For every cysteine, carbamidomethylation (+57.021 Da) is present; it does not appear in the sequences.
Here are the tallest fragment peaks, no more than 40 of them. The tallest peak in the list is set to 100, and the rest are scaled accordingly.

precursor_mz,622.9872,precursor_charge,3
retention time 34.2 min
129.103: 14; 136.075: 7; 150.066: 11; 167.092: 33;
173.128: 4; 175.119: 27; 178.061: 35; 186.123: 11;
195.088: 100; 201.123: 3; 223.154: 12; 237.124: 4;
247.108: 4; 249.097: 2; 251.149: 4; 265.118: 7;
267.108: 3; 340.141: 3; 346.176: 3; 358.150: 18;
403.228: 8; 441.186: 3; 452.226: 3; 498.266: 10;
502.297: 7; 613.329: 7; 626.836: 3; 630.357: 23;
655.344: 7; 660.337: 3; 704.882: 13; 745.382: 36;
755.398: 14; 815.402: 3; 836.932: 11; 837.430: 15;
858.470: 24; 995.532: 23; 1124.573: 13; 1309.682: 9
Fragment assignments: 136.075 (imm(Y)) | 167.092 (a2+) | 173.128 (internal TV-CO) | 175.119 (y1+) | 186.123 (internal GK) | 195.088 (b2+) | 201.123 (internal TV) | 223.154 (internal HI-CO) | 237.124 (internal YT-CO) | 247.108 (internal YT-H2O) | 249.097 (internal EH-H2O) | 251.149 (internal HI) | 265.118 (internal YT) | 267.108 (internal EH) | 340.141 (b3-H2O+) | 358.150 (b3+) | 403.228 (y3+) | 441.186 (b4-H2O+) | 452.226 (internal GKEH) | 498.266 (y8++) | 502.297 (y4+) | 613.329 (y5-NH3+) | 626.836 (y10++) | 630.357 (y5+) | 655.344 (y11++) | 704.882 (y12++) | 745.382 (y6+) | 755.398 (y13++) | 836.932 (y14++) | 837.430 (y14++ isotope) | 858.470 (y7+) | 995.532 (y8+) | 1124.573 (y9+) | 1309.682 (y11+)
Likeliest peptide: GHYTVGKEHIDQVLDR [0.99]
PTMs: none; Theoretical neutral mass: 1865.9384 Da; Precursor mass error: +0.7 ppm; Share of listed intensity explained: 87%; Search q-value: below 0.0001; Protein: Tubulin alpha chain (DPMN_058801, A0A9D4C2S2); Organism: Dreissena polymorpha; Neutral mass: 1865.940 Da

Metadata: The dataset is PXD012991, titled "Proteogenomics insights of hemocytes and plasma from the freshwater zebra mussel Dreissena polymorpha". Source species: Dreissena polymorpha. The digestion used trypsin. Run on Q Exactive.